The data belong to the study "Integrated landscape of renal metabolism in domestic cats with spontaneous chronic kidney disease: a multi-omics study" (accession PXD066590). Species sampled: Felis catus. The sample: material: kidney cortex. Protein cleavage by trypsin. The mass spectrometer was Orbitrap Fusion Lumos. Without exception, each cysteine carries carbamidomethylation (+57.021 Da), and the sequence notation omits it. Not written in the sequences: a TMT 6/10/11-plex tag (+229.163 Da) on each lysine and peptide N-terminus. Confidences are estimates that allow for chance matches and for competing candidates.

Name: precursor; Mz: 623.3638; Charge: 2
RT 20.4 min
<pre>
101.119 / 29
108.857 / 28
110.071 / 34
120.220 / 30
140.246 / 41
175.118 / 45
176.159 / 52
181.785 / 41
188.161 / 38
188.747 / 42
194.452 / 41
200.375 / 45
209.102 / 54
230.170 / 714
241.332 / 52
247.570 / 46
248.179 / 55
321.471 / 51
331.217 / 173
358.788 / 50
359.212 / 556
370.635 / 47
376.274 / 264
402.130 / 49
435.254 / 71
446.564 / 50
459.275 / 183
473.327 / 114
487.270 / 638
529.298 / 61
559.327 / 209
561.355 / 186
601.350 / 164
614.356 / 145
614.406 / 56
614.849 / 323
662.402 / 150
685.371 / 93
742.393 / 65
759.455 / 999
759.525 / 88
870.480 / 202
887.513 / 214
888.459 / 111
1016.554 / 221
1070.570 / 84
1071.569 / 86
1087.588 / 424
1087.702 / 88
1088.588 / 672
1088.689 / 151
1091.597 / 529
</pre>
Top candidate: EQPTGQK (confidence 99%)
Modifications: only the fixed ones
Chemical formula: C48[13C]8H94N12[15N]2O17
Matched intensity: 56%
Observed mass: 1244.713 Da
Order not shown by the fragments: none
Peak labels: y1 = 376.274; y3 = 561.355; y4 = 662.402; y5 = 759.455; y6 = 887.513; b1 = 359.212; b2 = 487.270; b4 = 685.371; b5 = 742.393; y6-17 = 870.480; y6-18^2+ = 435.254; a1 = 331.217; a2 = 459.275; precursor-18^2+ = 614.356; precursor-17^2+ = 614.849; whole tag = 230.170